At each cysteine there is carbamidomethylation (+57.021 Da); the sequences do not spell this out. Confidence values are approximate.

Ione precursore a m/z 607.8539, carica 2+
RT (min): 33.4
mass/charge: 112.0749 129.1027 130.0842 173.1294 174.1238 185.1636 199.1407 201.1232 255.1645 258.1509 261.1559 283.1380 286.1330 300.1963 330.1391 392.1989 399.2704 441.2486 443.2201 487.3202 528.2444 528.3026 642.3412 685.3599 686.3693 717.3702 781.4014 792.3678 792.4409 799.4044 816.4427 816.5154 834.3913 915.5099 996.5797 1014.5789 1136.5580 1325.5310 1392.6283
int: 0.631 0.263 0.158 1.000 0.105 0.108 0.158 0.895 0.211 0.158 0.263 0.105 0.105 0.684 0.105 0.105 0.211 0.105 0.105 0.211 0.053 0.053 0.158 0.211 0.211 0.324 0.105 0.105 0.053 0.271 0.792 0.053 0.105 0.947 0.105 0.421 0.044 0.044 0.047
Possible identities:
- SLVVVDDLLNK (99%)
Formula: C54H95N13O18
Precursor mass error: +1.2 ppm
From protein: Homoserine dehydrogenase (LOC101489205, A0A1S2YAM1)
Measured neutral mass: 1213.693 Da
Residues the ladder does not order: S1-L2, N10-K11
Ions assigned: a2 at 173.1294 | y8 at 915.5099 | b2 at 201.1232 | y7 at 816.4427 | b3 at 300.1963 | y9 at 1014.5789 | y6 at 717.3702 | y7-NH3 at 799.4044 | y1-H2O at 129.1027 | y2 at 261.1559 | y4 at 487.3202 | y1-NH3 at 130.0842 | y9-H2O at 996.5797

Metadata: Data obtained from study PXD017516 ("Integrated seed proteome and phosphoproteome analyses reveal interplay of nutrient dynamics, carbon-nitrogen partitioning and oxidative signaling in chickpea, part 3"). Taxonomy: Cicer arietinum. Phosphoproteome study of chickpea seeds across three sequential developmental phases (nutrient synthesis, accumulation and utilization), spanning the photoheterotrophic developing seed to mature and germinating seeds. TiO2-enriched phosphopeptides from each phase were analysed in triplicate. Sample details: material: seed; extract: TiO2 phosphopeptide enrichment. Digestion was done with trypsin. The peptides were measured on TripleTOF 6600.